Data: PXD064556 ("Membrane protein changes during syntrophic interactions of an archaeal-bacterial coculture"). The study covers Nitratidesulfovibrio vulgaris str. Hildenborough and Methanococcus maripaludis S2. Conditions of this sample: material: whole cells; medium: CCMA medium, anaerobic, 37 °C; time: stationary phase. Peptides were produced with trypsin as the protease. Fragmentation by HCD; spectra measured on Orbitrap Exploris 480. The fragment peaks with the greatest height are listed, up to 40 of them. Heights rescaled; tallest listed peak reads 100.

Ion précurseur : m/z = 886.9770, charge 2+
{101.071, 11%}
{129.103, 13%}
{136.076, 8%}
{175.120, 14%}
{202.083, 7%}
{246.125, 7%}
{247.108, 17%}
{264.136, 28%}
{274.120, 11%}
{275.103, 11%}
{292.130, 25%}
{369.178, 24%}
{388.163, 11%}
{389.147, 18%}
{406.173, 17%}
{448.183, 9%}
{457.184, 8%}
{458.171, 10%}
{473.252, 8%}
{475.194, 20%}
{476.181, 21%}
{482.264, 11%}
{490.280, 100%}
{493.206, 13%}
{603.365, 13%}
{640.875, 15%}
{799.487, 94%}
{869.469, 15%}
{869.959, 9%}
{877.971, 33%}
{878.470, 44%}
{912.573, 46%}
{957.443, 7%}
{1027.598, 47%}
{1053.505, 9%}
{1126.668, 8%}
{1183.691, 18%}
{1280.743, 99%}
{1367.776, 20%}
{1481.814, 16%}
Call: QYNSPGVDLPVIPFAR
How sure: near certain, 99%
Chemical formula: C82H125N21O23
Share of listed intensity explained: 90%
Source protein: Aminopeptidase domain protein (DVU_1387, Q72C97)
Taxon: Nitratidesulfovibrio vulgaris
Residues whose order the peaks leave open: Q1-Y2, P10-V11, P13-A15
Peak labels: [(101.071, "a1"), (136.076, "Imm-Y"), (175.120, "y1"), (202.083, "NS internal"), (264.136, "a2"), (274.120, "b2-H2O"), (275.103, "b2-NH3"), (292.130, "b2"), (369.178, "PGVD internal"), (388.163, "b3-H2O"), (389.147, "b3-NH3"), (406.173, "b3"), (473.252, "y4-NH3"), (475.194, "b4-H2O"), (476.181, "b4-NH3"), (482.264, "PGVDL internal"), (490.280, "y4"), (493.206, "b4"), (603.365, "y5"), (640.875, "y12^2"), (799.487, "y7"), (877.971, "precursor-H2O^2"), (878.470, "precursor-H2O^2 M+1"), (912.573, "y8"), (957.443, "b9-NH3"), (1027.598, "y9"), (1053.505, "b10-H2O"), (1126.668, "y10"), (1183.691, "y11"), (1280.743, "y12"), (1367.776, "y13"), (1481.814, "y14")]